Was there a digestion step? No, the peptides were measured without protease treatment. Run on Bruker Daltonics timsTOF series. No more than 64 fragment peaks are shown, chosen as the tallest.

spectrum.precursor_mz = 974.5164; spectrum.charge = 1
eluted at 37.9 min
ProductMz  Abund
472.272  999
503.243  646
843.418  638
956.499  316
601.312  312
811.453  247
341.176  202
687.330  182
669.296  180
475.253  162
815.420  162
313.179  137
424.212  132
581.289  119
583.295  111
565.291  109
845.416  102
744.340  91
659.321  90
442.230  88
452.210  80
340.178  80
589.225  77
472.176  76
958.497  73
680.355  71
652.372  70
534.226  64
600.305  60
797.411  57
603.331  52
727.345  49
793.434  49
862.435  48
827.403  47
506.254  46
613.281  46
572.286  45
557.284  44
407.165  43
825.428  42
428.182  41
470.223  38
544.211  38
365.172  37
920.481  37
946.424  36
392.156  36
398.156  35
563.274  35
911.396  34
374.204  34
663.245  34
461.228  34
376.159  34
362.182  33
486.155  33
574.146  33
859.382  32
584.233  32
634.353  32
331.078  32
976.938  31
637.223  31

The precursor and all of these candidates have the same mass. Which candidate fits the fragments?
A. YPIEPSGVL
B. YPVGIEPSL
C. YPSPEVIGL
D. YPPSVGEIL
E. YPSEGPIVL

Answer: A, YPIEPSGVL. Tally of matched b and y ions: 9 for A, 3 for B, 2 for C, 3 for D and 4 for E.

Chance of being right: 99%
Marked peaks:
* 472.27 = y5
* 503.24 = b4
* 843.42 = b8
* 956.50 = parent-18
* 601.31 = y6
* 811.45 = y8
* 341.18 = int(PSGV)
* 687.33 = b6
* 475.25 = a4
* 815.42 = a8
* 581.29 = int(PIEPSG)
* 583.30 = y6-18
* 744.34 = b7
* 340.18 = int(PIE)
* 600.31 = b5
* 793.43 = y8-18
* 374.20 = b3